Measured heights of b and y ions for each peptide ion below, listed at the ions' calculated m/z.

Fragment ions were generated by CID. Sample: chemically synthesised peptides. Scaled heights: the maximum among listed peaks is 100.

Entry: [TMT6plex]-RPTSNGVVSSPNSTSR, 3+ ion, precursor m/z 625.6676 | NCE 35
262.151 3 y2+
331.167 12 y6++
336.206 3 b4++
363.199 2 y3+
374.683 3 y7++
386.271 3 b1+
393.227 7 b5++
421.738 51 b6++
450.231 6 y4+
467.733 2 y9++
471.272 100 b7++
517.267 4 y10++
520.806 95 b8++
545.778 8 y11++
564.274 51 y5+
584.372 6 b3+
602.799 8 y12++
607.838 95 b10++
646.315 2 y13++
656.365 3 b11++
661.326 68 y6+
696.839 1 y14++
713.386 13 b12++
748.358 33 y7+
756.902 10 b13++
785.447 2 b5+
807.426 10 b14++
835.390 92 y8+
842.468 13 b6+
850.942 6 b15++
934.459 54 y9+
941.537 25 b7+
1033.527 3 y10+
1040.605 10 b8+
1090.549 5 y11+
1127.637 2 b9+
1204.592 1 y12+
1214.669 1 b10+

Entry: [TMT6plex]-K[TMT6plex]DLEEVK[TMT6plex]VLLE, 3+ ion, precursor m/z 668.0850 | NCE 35
294.218 4 b1++
351.731 100 b2++
408.273 12 b3++
472.794 20 b4++
473.297 16 y4+
537.316 32 b5++
586.850 28 b6++
587.428 4 b1+
702.455 4 b2+
765.479 40 b7++
815.013 16 b8++
815.539 20 b3+
830.555 16 y5+
871.555 16 b9++
928.097 8 b10++
929.623 12 y6+
1058.666 8 y7+
1300.792 12 y9+

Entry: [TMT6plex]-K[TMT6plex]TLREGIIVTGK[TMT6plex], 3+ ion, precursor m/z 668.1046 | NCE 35
344.742 4 b2++
376.276 33 y1+
430.294 8 y6++
433.297 58 y2+
458.805 42 y7++
479.334 29 b4++
523.326 4 y8++
534.345 100 y3+
543.855 46 b5++
572.366 33 b6++
587.428 21 b1+
601.377 8 y9++
628.908 92 b7++
633.413 100 y4+
657.919 33 y10++
685.450 42 b8++
688.476 8 b2+
708.443 17 y11++
734.984 71 b9++
746.497 46 y5+
785.508 42 b10++
801.560 8 b3+
814.019 12 b11++
859.581 4 y6+
916.603 46 y7+
1045.646 17 y8+
1256.809 8 b7+

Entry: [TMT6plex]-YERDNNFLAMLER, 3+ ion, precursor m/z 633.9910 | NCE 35
304.162 2 y2+
339.692 5 b3++
393.234 5 b1+
397.206 25 b4++
417.246 7 y3+
454.227 9 b5++
497.263 9 y8++
511.249 16 b6++
522.276 14 b2+
548.286 20 y4+
554.284 5 y9++
584.783 25 b7++
611.798 57 y10++
619.323 70 y5+
641.325 25 b8++
676.843 100 b9++
678.377 16 b3+
689.848 9 y11++
732.407 39 y6+
742.364 86 b10++
754.370 7 y12++
793.404 11 b4+
798.906 50 b11++
863.427 100 b12++
879.476 14 y7+
907.447 2 b5+
993.519 5 y8+
1107.562 9 y9+
1222.589 2 y10+
1352.680 2 b9+

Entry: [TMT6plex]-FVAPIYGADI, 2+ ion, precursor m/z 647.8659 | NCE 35
247.129 8 y2+
318.166 2 y3+
375.187 9 y4+
377.239 2 b1+
476.307 7 b2+
538.251 63 y5+
547.344 24 b3+
748.388 13 y7+
757.481 100 b5+
819.425 5 y8+
920.544 30 b6+
977.566 6 b7+
1048.603 19 b8+
1163.630 16 b9+

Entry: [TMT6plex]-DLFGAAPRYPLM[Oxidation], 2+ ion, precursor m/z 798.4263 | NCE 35
345.197 100 b1+
376.190 10 y3+
458.281 40 b2+
529.303 50 b8++
539.253 8 y4+
569.789 2 y10++
605.350 44 b3+
610.835 19 b9++
659.361 13 b10++
662.371 29 b4+
695.354 4 y5+
715.903 58 b11++
733.408 77 b5+
804.445 69 b6+
863.444 27 y7+
901.498 6 b7+
934.482 13 y8+
991.503 48 y9+
1057.599 10 b8+
1138.571 31 y10+
1220.662 8 b9+
1251.655 33 y11+
1430.799 2 b11+

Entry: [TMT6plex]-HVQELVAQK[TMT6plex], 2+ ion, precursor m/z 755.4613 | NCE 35
367.229 40 b1+
376.276 33 y1+
418.745 1 b5++
466.298 37 b2+
468.279 6 b6++
503.798 1 b7++
504.334 24 y2+
567.827 4 b8++
575.371 66 y3+
594.356 22 b3+
674.440 37 y4+
723.399 100 b4+
787.524 42 y5+
836.483 37 b5+
916.567 27 y6+
935.551 48 b6+
1006.588 25 b7+
1044.625 63 y7+
1134.647 22 b8+
1143.693 49 y8+

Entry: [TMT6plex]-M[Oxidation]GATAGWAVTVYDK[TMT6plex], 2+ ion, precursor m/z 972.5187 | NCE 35
376.276 100 y1+
654.366 60 y3+
753.434 20 y4+
854.482 60 y5+
920.450 20 b7+
953.551 20 y6+
1024.588 60 y7+
1090.555 20 b9+
1210.667 20 y8+
1267.688 60 y9+
1338.725 20 y10+
1439.773 20 y11+
1567.832 20 y13+
1568.762 60 b13+